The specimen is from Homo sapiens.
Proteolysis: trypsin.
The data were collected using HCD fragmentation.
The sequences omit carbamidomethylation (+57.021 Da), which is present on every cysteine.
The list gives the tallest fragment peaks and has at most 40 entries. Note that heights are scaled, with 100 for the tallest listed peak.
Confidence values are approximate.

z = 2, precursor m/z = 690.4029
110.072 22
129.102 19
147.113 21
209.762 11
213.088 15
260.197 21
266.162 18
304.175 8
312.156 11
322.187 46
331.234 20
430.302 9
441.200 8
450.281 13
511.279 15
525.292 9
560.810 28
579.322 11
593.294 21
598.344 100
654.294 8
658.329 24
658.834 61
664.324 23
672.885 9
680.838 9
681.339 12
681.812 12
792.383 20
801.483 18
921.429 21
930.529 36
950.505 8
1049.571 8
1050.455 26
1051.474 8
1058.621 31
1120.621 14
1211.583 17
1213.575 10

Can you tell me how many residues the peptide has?
Number of residues: 13.

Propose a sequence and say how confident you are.
AIHKESGQVVAIK 0.99

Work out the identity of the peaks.
immonium H (110.072), y(1)-H2O (129.102), y(1) (147.113), y(2) (260.197), int. HK (266.162), b(3)-H2O (304.175), b(3) (322.187), y(3) (331.234), y(4) (430.302), b(4) (450.281), b(10)(2+) (525.292), b(11)(2+) (560.810), b(5) (579.322), y(11)(2+) (598.344), y(8) (801.483), y(9) (930.529), b(9) (950.505), b(10) (1049.571), y(10) (1058.621), b(11) (1120.621)

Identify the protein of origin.
Serine/threonine-protein kinase 3 (STK3, Q13188), residues 44 to 56.

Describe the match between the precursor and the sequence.
Theoretical m/z = 690.4039, thus error = -1.4 ppm.

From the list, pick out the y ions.
y1, y2, y3, y4, y8, y9, y10 and y11.